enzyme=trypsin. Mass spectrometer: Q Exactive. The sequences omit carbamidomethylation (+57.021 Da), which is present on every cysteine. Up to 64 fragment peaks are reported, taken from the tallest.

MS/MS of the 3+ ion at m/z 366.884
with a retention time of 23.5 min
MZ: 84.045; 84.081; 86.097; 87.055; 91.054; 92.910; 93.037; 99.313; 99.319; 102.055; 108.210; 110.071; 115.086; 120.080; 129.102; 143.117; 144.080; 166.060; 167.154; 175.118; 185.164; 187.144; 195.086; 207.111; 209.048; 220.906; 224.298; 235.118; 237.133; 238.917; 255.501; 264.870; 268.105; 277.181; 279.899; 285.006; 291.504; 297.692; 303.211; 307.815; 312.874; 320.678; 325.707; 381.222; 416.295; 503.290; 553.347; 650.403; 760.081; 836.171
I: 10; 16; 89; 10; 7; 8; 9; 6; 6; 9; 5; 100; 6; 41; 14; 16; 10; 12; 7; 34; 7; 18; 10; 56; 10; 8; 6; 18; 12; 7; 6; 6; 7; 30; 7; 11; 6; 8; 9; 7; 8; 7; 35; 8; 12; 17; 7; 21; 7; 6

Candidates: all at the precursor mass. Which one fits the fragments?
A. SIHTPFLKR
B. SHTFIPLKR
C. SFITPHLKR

It is C, SFITPHLKR.

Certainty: almost certain
Assignments: 110.07 (H immonium) | 86.10 (L/I immonium) | 207.11 (a2) | 120.08 (F immonium) | 325.71 (y5²⁺) | 175.12 (y1) | 277.18 (y4²⁺) | 650.40 (y5) | 235.12 (internal PH) | 84.08 (K-NH3 immonium) | 416.30 (y3) | 303.21 (y2) | 553.35 (y4)